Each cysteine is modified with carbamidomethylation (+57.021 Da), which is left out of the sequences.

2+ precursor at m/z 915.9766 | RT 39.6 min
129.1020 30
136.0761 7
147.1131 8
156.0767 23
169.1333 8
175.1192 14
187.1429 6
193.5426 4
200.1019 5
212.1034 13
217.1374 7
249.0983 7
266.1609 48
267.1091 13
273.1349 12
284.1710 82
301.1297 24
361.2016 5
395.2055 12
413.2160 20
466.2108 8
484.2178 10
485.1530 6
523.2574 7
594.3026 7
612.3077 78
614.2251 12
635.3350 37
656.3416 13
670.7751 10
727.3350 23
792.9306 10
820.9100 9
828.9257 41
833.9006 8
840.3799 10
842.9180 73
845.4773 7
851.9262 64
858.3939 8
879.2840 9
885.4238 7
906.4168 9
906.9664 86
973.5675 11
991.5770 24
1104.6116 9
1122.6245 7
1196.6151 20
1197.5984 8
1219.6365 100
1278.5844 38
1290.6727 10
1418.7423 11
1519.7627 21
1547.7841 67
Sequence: LMSFRPIKMDAQEHK
P(correct): 99%
Other contenders: nothing close
Modified residues: none
Monoisotopic mass: 1829.9280 Da
Error: +5.8 ppm
Cleavages seen: 9 of 14
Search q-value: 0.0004
Protein match: Beta-crystallin B1 (CRYBB1, P53674)
Protein positions: 136-150
Measured neutral mass: 1829.939 Da
Order not fixed by the main ion series: L1-R5, P6-I7
Peak annotations:
129.1020 30 y1-H2O
136.0761 7 ?
147.1131 8 y1
156.0767 23 ?
169.1333 8 ?
175.1192 14 ?
187.1429 6 ?
193.5426 4 ?
200.1019 5 internal-AQ
212.1034 13 ?
217.1374 7 a2
249.0983 7 internal-EH-H2O
266.1609 48 y2-H2O
267.1091 13 internal-EH
273.1349 12 ?
284.1710 82 y2
301.1297 24 ?
361.2016 5 ?
395.2055 12 y3-H2O
413.2160 20 y3
466.2108 8 ?
484.2178 10 ?
485.1530 6 ?
523.2574 7 y4-H2O
594.3026 7 y5-H2O
612.3077 78 y5
614.2251 12 ?
635.3350 37 b5
656.3416 13 internal-PIKMDA
670.7751 10 ?
727.3350 23 y6
792.9306 10 ?
820.9100 9 ?
828.9257 41 ?
833.9006 8 b14-H2O++
840.3799 10 y7-H2O
842.9180 73 b14++
845.4773 7 b7
851.9262 64 ?
858.3939 8 y7
879.2840 9 ?
885.4238 7 ?
906.4168 9 ?
906.9664 86 precursor-H2O++
973.5675 11 b8
991.5770 24 ?
1104.6116 9 b9
1122.6245 7 ?
1196.6151 20 y10
1197.5984 8 ?
1219.6365 100 b10
1278.5844 38 ?
1290.6727 10 b11
1418.7423 11 b12
1519.7627 21 ?
1547.7841 67 b13

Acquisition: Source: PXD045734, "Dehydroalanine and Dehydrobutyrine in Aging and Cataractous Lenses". Sample species: Homo sapiens. Lens regions homogenized and split into water-soluble, urea-soluble and urea-insoluble fractions; reduced, alkylated, trypsin-digested, STAGE-tip cleaned; nanoLC C18 90-min gradient, Q Exactive Plus, data-dependent HCD MS/MS. Recorded for this sample: material: lens fiber cells; extract: urea-soluble fraction; lens region: inner nucleus. The proteins had been digested by trypsin. Fragmentation = HCD.